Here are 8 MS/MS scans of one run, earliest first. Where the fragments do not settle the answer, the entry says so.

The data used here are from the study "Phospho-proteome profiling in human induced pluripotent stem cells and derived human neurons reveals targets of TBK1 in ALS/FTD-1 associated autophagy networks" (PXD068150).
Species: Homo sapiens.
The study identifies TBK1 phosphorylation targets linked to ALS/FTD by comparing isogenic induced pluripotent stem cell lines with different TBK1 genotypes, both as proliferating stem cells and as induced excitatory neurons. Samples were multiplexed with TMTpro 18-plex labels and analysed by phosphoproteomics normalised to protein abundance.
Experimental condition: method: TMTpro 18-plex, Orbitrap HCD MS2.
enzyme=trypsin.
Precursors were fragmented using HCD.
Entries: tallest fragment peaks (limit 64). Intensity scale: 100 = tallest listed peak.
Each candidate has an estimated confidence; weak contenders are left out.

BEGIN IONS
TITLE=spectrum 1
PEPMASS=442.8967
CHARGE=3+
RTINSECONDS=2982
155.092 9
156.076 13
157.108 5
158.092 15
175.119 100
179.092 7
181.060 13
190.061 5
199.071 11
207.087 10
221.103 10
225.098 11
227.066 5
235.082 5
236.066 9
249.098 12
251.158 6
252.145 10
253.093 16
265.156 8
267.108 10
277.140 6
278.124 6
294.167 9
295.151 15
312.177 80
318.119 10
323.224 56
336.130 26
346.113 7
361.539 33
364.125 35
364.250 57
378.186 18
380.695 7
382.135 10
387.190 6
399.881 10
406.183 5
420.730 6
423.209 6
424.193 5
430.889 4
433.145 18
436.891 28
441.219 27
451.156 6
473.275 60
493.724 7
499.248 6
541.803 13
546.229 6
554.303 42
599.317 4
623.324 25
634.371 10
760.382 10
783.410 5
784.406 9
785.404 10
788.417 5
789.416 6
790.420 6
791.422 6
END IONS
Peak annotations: 175.119: y(1) +R; 312.177: y(2) +H; 441.219: y(3) +E; 554.303: y(4) +L; 387.190: b(4)(2+); 157.108: y(1)-18; 158.092: y(1)-17; 294.167: y(2)-18; 295.151: y(2)-17; 423.209: y(3)-18; 424.193: y(3)-17; 623.324: y(5)-18; 760.382: y(6)-18; 380.695: y(6)-18(2+); 378.186: b(4)-18(2+); 499.248: b(6)-18(2+); 436.891: precursor-18(3+)
Peptide: [+304.2071]-EDHSLEHR
Probability: 55%

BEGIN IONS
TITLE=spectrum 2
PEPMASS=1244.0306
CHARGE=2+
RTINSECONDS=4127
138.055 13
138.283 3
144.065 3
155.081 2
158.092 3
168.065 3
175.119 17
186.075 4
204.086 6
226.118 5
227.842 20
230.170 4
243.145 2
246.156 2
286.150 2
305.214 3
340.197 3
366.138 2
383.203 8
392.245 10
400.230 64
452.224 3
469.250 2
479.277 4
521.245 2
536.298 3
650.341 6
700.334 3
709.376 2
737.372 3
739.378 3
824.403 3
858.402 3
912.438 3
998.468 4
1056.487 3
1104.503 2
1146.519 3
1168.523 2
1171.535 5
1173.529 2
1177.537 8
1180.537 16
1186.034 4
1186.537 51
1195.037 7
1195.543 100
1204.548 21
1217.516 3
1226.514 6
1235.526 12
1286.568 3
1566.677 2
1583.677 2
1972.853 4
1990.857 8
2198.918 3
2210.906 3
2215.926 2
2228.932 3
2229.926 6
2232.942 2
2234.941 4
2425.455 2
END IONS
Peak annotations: 175.119: y(1) +R; 246.156: y(2) +A; 400.230: y(4) +PG; 392.245: b(1) +[+304.2071]-S; 479.277: b(2) +S; 536.298: b(3) +G; 650.341: b(4) +N; 737.372: b(5) +S; 824.403: b(6) +S; 998.468: b(8) +SS; 1286.568: b(12); 158.092: y(1)-17; 286.150: y(3)-17; 383.203: y(4)-17; 469.250: y(5)-98; 700.334: y(8)-98; 858.402: y(10)-98; 709.376: a(5); 1195.037: precursor-98(2+); 226.118: internal-PGA; 305.214: whole tag
Peptide: [+304.2071]-SSGNSSSSGSGSGSTSAGSSS[+79.9663]PGAR
Probability: 95%
Calculated monoisotopic mass: 2486.0479 Da
Mass error: -0.5 ppm

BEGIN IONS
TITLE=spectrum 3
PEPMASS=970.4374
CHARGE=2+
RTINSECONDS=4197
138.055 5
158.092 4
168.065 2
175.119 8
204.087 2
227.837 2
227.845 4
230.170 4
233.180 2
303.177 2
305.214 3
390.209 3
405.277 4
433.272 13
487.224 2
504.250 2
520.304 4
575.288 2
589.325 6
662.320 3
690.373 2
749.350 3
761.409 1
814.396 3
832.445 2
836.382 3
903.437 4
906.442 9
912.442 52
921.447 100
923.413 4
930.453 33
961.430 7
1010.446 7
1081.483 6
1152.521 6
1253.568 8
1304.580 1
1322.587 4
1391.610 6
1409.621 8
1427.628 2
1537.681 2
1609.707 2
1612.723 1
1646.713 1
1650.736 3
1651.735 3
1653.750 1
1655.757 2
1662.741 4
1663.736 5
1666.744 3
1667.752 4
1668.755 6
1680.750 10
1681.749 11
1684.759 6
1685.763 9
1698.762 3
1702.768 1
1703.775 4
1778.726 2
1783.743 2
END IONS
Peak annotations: 175.119: y(1) +R; 303.177: y(3) +GA; 390.209: y(4) +S; 504.250: y(5) +N; 575.288: y(6) +A; 662.320: y(7) +S; 749.350: y(8) +S; 836.382: y(9) +S; 923.413: y(10) +S; 1010.446: y(11) +S; 1081.483: y(12) +A; 1152.521: y(13) +A; 1253.568: y(14) +T; 433.272: b(1) +[+304.2071]-Q; 520.304: b(2) +S; 158.092: y(1)-17; 487.224: y(5)-17; 1322.587: y(15)-98; 1409.621: y(16)-98; 589.325: b(3)-98; 690.373: b(4)-98; 761.409: b(5)-98; 832.445: b(6)-98; 405.277: a(1); 921.447: precursor-98(2+); 961.430: precursor-18(2+); 305.214: whole tag
Peptide: [+304.2071]-QSS[+79.9663]TAASSSSSANSGAR
Probability: 98%
Calculated monoisotopic mass: 1938.8605 Da
Mass error: -0.1 ppm

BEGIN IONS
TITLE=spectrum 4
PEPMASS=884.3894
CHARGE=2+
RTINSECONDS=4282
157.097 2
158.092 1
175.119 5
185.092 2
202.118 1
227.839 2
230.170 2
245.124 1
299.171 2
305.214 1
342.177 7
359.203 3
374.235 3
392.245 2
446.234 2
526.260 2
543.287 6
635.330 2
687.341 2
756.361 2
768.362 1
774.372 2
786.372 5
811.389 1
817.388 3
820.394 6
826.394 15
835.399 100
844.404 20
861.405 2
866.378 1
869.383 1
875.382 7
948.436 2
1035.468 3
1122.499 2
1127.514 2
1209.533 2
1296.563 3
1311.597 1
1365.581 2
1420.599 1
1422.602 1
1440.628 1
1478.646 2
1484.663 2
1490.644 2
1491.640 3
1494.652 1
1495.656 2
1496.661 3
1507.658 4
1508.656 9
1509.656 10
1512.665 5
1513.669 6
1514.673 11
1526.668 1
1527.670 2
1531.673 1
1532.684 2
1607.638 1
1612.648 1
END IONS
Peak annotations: 175.119: y(1) +R; 359.203: y(3) +PS; 446.234: y(4) +S; 543.287: y(5) +P; 687.341: y(7) +GS; 774.372: y(8) +S; 861.405: y(9) +S; 948.436: y(10) +S; 1035.468: y(11) +S; 1122.499: y(12) +S; 1209.533: y(13) +S; 1296.563: y(14) +S; 158.092: y(1)-17; 245.124: y(2)-17; 342.177: y(3)-17; 526.260: y(5)-17; 756.361: y(8)-18; 635.330: b(4)-98; 1127.514: b(10)-98; 1311.597: b(12)-98; 835.399: precursor-98(2+); 875.382: precursor-18(2+); 157.097: internal-SP-28; 185.092: internal-SP; 305.214: whole tag
Peptide: [+304.2071]-S[+79.9663]SSSSSSSGSPSPSR
Probability: 75%
Alternative assignments: [+304.2071]-SS[+79.9663]SSSSSSGSPSPSR (25%)

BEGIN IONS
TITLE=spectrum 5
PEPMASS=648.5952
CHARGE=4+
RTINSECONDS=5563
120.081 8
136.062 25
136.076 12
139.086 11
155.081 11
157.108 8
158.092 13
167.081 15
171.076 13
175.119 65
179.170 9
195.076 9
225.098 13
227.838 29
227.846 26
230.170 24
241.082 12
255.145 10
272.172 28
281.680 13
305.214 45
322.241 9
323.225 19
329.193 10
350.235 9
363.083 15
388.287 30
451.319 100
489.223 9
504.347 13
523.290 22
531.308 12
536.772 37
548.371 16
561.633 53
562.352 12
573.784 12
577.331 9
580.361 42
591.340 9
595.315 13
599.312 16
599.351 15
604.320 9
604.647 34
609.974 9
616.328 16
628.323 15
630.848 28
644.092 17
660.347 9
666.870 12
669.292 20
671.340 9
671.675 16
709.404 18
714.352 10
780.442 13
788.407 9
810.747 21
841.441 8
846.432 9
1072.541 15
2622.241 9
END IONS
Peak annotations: 451.319: y(1) +K[+304.2071]; 580.361: y(2) +E; 709.404: y(3) +E; 780.442: y(4) +A; 523.290: b(8)(3+); 561.633: b(9)(3+) +D; 604.647: b(10)(3+) +E; 628.323: b(11)(3+) +A; 671.340: b(12)(3+) +E; 714.352: b(13)(3+) +E; 562.352: y(2)-18; 281.680: y(2)-18(2+); 644.092: precursor-18(4+); 305.214: whole tag; 671.675: b(12)(3+) isotope
Peptide: [+304.2071]-ERDK[+304.2071]EVSDDEAEEK[+304.2071]
Probability: 75%

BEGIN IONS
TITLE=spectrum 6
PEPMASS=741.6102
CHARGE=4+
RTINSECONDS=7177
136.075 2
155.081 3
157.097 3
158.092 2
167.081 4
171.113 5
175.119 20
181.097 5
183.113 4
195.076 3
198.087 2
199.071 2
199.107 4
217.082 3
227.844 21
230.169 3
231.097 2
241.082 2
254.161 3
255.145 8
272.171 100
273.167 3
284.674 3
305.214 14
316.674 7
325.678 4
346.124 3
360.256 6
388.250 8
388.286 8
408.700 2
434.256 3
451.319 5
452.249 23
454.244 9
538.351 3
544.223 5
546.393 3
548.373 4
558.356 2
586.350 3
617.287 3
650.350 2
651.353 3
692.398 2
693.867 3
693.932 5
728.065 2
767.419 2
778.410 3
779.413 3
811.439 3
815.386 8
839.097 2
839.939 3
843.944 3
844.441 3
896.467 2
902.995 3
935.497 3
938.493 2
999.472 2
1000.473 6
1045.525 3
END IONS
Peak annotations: 175.119: y(1) +R; 272.171: y(2) +P; 617.287: y(5) +TED; 815.386: y(7) +PT; 999.472: y(9) +PS; 452.249: b(1) +[+304.2071]-M[+15.9949]; 650.350: b(3) +PT; 778.410: b(4) +Q; 158.092: y(1)-17; 254.161: y(2)-18; 255.145: y(2)-17; 586.350: b(3)-64; 171.113: internal-PT-28; 181.097: internal-PT-18; 199.071: internal-SE-18; 199.107: internal-PT; 217.082: internal-SE; 231.097: internal-TE; 346.124: internal-SEE; 544.223: internal-PTTED; 546.393: internal-K[+304.2071]L; 305.214: whole tag; 779.413: b(4) isotope
Peptide: [+304.2071]-M[+15.9949]PTQSEEEK[+304.2071]LS[+79.9663]PSPTTEDPR
Probability: 80%
Alternative assignments: [+304.2071]-M[+15.9949]PTQS[+79.9663]EEEK[+304.2071]LSPSPTTEDPR (10%)

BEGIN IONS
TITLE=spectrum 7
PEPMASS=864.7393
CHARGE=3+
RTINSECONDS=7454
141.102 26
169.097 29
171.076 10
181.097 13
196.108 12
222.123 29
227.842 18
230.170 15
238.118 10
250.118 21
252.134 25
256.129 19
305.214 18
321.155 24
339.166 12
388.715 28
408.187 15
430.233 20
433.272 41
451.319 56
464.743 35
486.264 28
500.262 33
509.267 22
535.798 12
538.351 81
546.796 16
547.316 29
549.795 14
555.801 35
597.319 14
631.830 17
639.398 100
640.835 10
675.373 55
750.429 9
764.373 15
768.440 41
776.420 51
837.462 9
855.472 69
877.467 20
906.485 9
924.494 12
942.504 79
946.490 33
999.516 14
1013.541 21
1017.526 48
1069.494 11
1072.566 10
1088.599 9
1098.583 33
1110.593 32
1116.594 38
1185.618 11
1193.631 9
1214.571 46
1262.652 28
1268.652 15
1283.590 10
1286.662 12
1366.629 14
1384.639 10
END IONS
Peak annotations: 451.319: y(1) +K[+304.2071]; 538.351: y(2) +S; 639.398: y(3) +T; 768.440: y(4) +E; 855.472: y(5) +S; 942.504: y(6) +S; 1013.541: y(7) +A; 1110.593: y(8) +P; 555.801: y(8)(2+); 433.272: b(1) +[+304.2071]-Q; 547.316: b(2) +N; 675.373: b(3) +Q; 776.420: b(4) +T; 877.467: b(5) +T; 1214.571: b(8) +S[+79.9663]AV; 750.429: y(4)-18; 837.462: y(5)-18; 924.494: y(6)-18; 546.796: y(8)-18(2+); 1193.631: y(9)-98; 597.319: y(9)-98(2+); 640.835: y(10)-98(2+); 946.490: b(6)-98; 1017.526: b(7)-98; 1116.594: b(8)-98; 1283.590: b(9)-18; 1384.639: b(10)-98; 141.102: internal-PA-28; 169.097: internal-PA; 238.118: internal-PAS-18; 256.129: internal-PAS; 305.214: whole tag
Peptide: [+304.2071]-QNQTTS[+79.9663]AVST[+79.9663]PASSETSK[+304.2071]
Probability: 85%
Alternative assignments: [+304.2071]-QNQTT[+79.9663]SAVST[+79.9663]PASSETSK[+304.2071] (10%)
Calculated monoisotopic mass: 2591.2014 Da
Mass error: -2.1 ppm

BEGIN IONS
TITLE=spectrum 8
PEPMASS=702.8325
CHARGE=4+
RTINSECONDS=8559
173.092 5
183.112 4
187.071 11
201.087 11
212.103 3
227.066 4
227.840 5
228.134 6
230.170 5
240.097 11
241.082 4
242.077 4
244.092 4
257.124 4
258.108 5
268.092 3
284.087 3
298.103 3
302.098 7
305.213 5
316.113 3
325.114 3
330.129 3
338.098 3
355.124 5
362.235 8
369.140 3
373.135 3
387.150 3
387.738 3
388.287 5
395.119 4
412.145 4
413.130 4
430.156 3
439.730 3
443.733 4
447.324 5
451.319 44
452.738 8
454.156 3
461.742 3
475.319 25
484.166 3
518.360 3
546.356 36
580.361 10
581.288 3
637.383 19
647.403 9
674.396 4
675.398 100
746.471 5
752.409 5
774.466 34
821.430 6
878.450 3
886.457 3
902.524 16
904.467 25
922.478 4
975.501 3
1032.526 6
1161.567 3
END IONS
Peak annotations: 451.319: y(1) +K[+304.2071]; 580.361: y(2) +E; 637.383: y(3) +G; 752.409: y(4) +D; 362.235: b(1) +[+304.2071]-G; 475.319: b(2) +L; 546.356: b(3) +A; 675.398: b(4) +E; 774.466: b(5) +V; 902.524: b(6) +Q; 821.430: y(5)-98; 922.478: y(6)-98; 461.742: y(6)-98(2+); 447.324: a(2); 518.360: a(3); 647.403: a(4); 746.471: a(5); 173.092: internal-AT; 187.071: internal-GE; 201.087: internal-AE; 228.134: internal-VQ; 240.097: internal-GEA-18; 244.092: internal-QD; 257.124: internal-QQ; 258.108: internal-GEA; 284.087: internal-DGE-18; 298.103: internal-EEG-18; 302.098: internal-DGE; 316.113: internal-EEG; 330.129: internal-EAE; 373.135: internal-DGEA; 387.150: internal-GEAE; 430.156: internal-QDGE; 305.213: whole tag
Peptide: [+304.2071]-GLAEVQQDGEAEEGATS[+79.9663]DGEK[+304.2071]
Probability: 90%
Alternative assignments: [+304.2071]-GLAEVQQDGEAEEGAT[+79.9663]SDGEK[+304.2071] (5%)
Calculated monoisotopic mass: 2807.2995 Da
Mass error: +0.5 ppm